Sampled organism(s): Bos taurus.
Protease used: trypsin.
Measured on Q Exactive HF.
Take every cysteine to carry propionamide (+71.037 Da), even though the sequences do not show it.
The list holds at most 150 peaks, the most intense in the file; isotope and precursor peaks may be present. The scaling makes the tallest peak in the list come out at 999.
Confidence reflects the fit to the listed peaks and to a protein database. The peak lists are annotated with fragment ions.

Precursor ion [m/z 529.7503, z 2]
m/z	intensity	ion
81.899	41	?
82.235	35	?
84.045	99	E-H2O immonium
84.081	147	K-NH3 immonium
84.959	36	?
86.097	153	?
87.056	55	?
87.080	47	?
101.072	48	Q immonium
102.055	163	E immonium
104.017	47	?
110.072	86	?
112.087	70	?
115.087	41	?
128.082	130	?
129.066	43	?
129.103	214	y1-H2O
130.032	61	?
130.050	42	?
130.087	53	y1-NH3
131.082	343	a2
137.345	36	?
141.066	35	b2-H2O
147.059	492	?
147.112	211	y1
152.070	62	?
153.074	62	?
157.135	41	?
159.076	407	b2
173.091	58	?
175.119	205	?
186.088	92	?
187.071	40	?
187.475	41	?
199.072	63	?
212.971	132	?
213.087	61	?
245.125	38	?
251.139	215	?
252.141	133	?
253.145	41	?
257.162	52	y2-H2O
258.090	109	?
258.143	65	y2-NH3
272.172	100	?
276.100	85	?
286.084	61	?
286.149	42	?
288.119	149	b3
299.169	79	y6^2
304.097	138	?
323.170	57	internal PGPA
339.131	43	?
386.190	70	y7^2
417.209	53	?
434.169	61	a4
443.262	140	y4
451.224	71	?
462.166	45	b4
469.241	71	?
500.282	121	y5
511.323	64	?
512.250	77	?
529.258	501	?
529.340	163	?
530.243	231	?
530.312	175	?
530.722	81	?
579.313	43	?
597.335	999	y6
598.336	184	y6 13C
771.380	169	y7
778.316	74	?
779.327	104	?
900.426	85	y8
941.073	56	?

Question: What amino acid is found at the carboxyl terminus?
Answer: The residue is lysine (K).

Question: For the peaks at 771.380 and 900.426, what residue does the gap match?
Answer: The gap amounts to 129.046; the matching residue is glutamate (E) at residue mass 129.043.

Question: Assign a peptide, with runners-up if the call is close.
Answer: SAECPGPAQK (almost certain, 99%)

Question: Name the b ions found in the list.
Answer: b2, b3 and b4.

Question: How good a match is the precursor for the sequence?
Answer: Error -0.2 ppm vs. calculated m/z 529.7504.

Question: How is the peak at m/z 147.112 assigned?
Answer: The identity of the m/z 147.112 peak is y1: the last residue (K), charge 1+.

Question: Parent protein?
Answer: Fetuin-B (FETUB, Q58D62), residues 370 to 379.